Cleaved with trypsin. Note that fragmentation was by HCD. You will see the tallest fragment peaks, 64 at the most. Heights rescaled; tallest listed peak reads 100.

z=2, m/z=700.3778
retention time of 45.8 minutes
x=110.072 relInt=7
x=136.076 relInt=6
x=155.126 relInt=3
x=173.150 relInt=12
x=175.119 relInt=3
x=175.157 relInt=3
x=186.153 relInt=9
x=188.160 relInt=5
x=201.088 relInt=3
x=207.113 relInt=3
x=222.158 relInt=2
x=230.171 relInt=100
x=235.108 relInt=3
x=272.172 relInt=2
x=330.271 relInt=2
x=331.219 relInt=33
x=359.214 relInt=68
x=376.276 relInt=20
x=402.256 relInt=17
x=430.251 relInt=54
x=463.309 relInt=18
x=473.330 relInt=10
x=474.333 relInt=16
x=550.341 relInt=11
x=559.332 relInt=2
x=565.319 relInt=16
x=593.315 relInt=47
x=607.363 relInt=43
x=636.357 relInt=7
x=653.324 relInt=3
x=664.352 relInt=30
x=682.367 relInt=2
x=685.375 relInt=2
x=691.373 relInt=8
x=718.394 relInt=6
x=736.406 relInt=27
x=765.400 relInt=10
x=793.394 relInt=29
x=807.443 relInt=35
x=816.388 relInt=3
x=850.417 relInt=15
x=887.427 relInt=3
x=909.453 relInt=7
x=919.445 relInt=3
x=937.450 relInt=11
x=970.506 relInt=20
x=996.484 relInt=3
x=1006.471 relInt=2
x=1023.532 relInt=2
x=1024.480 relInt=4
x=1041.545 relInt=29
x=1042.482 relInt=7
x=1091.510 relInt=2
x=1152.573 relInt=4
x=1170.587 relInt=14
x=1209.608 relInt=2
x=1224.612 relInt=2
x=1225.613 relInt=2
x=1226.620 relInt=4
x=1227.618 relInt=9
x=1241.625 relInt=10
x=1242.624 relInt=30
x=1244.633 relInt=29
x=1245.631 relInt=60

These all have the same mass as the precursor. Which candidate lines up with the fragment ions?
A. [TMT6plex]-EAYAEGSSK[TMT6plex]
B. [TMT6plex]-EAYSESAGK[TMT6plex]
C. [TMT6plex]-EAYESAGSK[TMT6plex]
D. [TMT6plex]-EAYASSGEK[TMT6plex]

Option: A; peptide: [TMT6plex]-EAYAEGSSK[TMT6plex].

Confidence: 0.99
Labelled peaks: 230.171: tag ion, 359.214: b1, 430.251: b2, 593.315: b3, 607.363: y4, 807.443: y6, 331.219: a1, 664.352: b4, 1041.545: y8, 793.394: b5, 736.406: y5, 376.276: y1, 970.506: y7, 463.309: y2, 402.256: a2, 565.319: a3, 850.417: b6, 937.450: b7, 550.341: y3, 765.400: a5, 691.373: precursor-H2O++, 636.357: a4, 909.453: a7, 718.394: y5-H2O, 136.076: imm. Y, 1024.480: b8, 235.108: int. AY, 207.113: int. AY-CO, 996.484: a8, 201.088: int. AE, 919.445: b7-H2O, 1006.471: b8-H2O, 1023.532: y8-H2O